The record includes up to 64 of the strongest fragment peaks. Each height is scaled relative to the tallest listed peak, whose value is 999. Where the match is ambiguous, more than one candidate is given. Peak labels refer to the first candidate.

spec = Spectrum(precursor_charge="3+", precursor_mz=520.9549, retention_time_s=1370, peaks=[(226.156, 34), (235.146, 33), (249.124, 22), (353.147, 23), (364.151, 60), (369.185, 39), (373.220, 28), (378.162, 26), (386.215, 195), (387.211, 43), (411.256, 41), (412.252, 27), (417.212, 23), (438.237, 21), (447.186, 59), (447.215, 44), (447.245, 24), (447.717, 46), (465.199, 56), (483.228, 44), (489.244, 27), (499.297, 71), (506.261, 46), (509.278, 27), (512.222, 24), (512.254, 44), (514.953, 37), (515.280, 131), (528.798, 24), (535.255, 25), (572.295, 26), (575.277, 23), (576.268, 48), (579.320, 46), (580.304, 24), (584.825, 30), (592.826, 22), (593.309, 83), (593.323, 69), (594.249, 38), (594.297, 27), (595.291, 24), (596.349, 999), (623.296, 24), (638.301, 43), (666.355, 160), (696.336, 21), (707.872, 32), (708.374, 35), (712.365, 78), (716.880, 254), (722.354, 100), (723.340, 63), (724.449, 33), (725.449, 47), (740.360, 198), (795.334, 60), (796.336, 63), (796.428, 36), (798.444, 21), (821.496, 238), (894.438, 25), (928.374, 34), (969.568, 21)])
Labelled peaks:
- y3, 386.22
- y4, 499.30
- y5, 596.35
- y6, 724.45
- y7, 821.50
- y7++, 411.26
- y10++, 592.83
- y11++, 666.36
- y12++, 716.88
- b4, 506.26
- b6, 740.36
- y3-NH3, 369.19
- y5-NH3, 579.32
- y12-H2O++, 707.87
- y12-NH3++, 708.37
- b5-H2O, 575.28
- b5-NH3, 576.27
- b6-H2O, 722.35
- b6-NH3, 723.34
- a6, 712.37
- precursor-H2O+++, 514.95
- precursor-NH3+++, 515.28
- internal PK, 226.16
- internal TF, 249.12
- internal FES, 364.15
- internal FPK, 373.22
- internal TFES, 465.20
Peptide candidates: {"KTFESFPKPLPNR": "99%"}
Modified residues: none
Formula: C73H113N19O19
Theoretical neutral mass: 1559.8460 Da
Matched intensity: 70%
Bonds covered: 9 of 12
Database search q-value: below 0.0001
Precursor neutral mass: 1559.843 Da
Stretches of unproven order: S5-F6, P11-R13

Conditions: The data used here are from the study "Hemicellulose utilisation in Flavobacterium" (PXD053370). Taxon: Flavobacterium sp. F52. The sample: material: whole cells; medium: minimal A medium with glucose. The proteins were cleaved with trypsin. Which instrument? Orbitrap Fusion.